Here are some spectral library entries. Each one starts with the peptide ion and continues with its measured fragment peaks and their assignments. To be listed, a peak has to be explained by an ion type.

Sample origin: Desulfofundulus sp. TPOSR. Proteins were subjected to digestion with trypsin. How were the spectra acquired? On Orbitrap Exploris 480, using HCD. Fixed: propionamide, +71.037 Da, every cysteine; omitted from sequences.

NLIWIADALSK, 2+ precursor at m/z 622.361
[129.103, 9] [y_1-H2O]
[159.091, 6] [imm W]
[200.140, 85] [a_2]
[228.135, 70] [b_2]
[234.148, 8] [y_2]
[300.172, 7] [int(IW)]
[341.218, 41] [b_3]
[347.229, 9] [y_3]
[371.195, 9] [int(IADA)]
[418.270, 7] [y_4]
[510.275, 6] [b_4-NH3]
[533.300, 10] [y_5]
[604.331, 37] [y_6]
[717.415, 41] [y_7]
[903.499, 100] [y_8]
[1016.587, 37] [y_9]
Confidence in the match: secure, 99%

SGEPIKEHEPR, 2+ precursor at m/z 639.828
[102.055, 10] [imm E]
[110.072, 4] [imm H]
[145.062, 8] [b_2]
[175.119, 5] [y_1]
[183.150, 11] [int(PI-CO)]
[187.073, 3] [int(GE)]
[211.144, 7] [int(PI)]
[227.103, 5] [int(EP)]
[255.146, 3] [y_2-NH3]
[272.173, 58] [y_2]
[274.105, 8] [b_3]
[339.240, 4] [int(PIK)]
[371.157, 7] [b_4]
[398.212, 9] [y_6 2+]
[401.215, 4] [y_3]
[454.755, 3] [y_7 2+]
[456.247, 3] [a_5]
[468.283, 2] [int(EPIK)]
[484.241, 5] [b_5]
[494.768, 3] [y_8-NH3 2+]
[503.280, 100] [y_8 2+]
[538.275, 19] [y_4]
[558.796, 11] [y_9-H2O 2+]
[567.800, 3] [y_9 2+]
[596.313, 6] [y_10 2+]
[630.821, 10] [p-H2O 2+]
[667.318, 25] [y_5]
[723.369, 5] [b_7-H2O]
[734.386, 9] [int(PIKEHE)]
[741.382, 6] [b_7]
[795.422, 44] [y_6]
[878.443, 4] [b_8]
[908.498, 10] [y_7]
[989.480, 2] [b_9-H2O]
[1005.551, 31] [y_8]
[1007.485, 26] [b_9]
Confidence in the match: secure, 99%

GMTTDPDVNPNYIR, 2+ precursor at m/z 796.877
[136.076, 5] [imm Y]
[161.075, 10] [a_2]
[175.120, 10] [y_1]
[185.094, 6] [int(DP-CO)]
[189.070, 11] [b_2]
[203.105, 4] [int(TT)]
[213.089, 4] [int(DP)]
[272.106, 4] [b_3-H2O]
[288.203, 4] [y_2]
[290.118, 11] [b_3]
[300.120, 7] [int(TTD-H2O)]
[318.131, 7] [int(TTD)]
[373.156, 8] [b_4-H2O]
[488.183, 10] [b_5-H2O]
[506.199, 3] [b_5]
[544.280, 16] [y_9 2+]
[662.366, 28] [y_5]
[694.331, 3] [y_12-NH3 2+]
[776.404, 22] [y_6]
[875.475, 19] [y_7]
[990.498, 6] [y_8]
[1087.559, 100] [y_9]
[1202.582, 15] [y_10]
[1303.632, 9] [y_11]
Confidence in the match: secure, 99%

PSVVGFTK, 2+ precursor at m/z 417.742
[120.081, 6] [imm F]
[129.103, 15] [y_1-H2O]
[130.087, 8] [y_1-NH3]
[147.113, 15] [y_1]
[157.098, 23] [a_2]
[159.114, 2] [int(SV-CO)]
[167.082, 13] [b_2-H2O]
[185.093, 29] [b_2]
[187.109, 3] [int(SV)]
[199.145, 2] [int(VV)]
[230.151, 5] [y_2-H2O]
[248.162, 20] [y_2]
[256.167, 3] [a_3]
[266.151, 12] [b_3-H2O]
[284.162, 11] [b_3]
[286.179, 2] [int(SVV)]
[288.135, 1] [int(GFT-H2O)]
[304.165, 3] [int(VGF)]
[306.146, 3] [int(GFT)]
[343.199, 4] [int(SVVG)]
[355.235, 3] [a_4]
[377.221, 1] [y_3-H2O]
[383.231, 3] [b_4]
[395.231, 8] [y_3]
[405.215, 3] [int(VGFT)]
[408.737, 3] [p-H2O 2+]
[422.242, 3] [b_5-H2O]
[434.241, 2] [y_4-H2O]
[452.252, 32] [y_4]
[533.310, 3] [y_5-H2O]
[551.321, 38] [y_5]
[559.327, 2] [a_6]
[587.326, 2] [b_6]
[632.380, 2] [y_6-H2O]
[650.390, 36] [y_6]
[719.413, 8] [y_7-H2O]
[737.423, 100] [y_7]
Confidence in the match: secure, 99%

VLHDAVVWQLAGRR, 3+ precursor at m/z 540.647
[101.072, 3] [imm Q]
[110.072, 37] [imm H]
[159.093, 5] [imm W]
[171.114, 4] [int(AV)]
[171.150, 25] [int(VV-CO)]
[175.120, 8] [y_1]
[185.166, 21] [a_2]
[199.145, 10] [int(VV)]
[213.161, 5] [b_2]
[251.152, 5] [int(LH)]
[253.094, 10] [int(HD)]
[286.142, 3] [int(DAV)]
[350.220, 8] [b_3]
[423.202, 3] [int(HDAV)]
[442.259, 3] [y_4-NH3]
[459.279, 3] [y_4]
[469.927, 100] [y_12 3+]
[493.292, 5] [y_8 2+]
[507.623, 15] [y_13 3+]
[507.956, 17] [y_13 3+ isotope]
[542.825, 6] [y_9 2+]
[555.341, 4] [y_5-NH3]
[578.344, 34] [y_10 2+]
[627.344, 4] [y_11-NH3 2+]
[635.351, 3] [b_6]
[635.857, 74] [y_11 2+]
[695.874, 7] [y_12-NH3 2+]
[704.386, 63] [y_12 2+]
[760.930, 8] [y_13 2+]
[869.480, 3] [y_7-NH3]
Confidence in the match: secure, 99%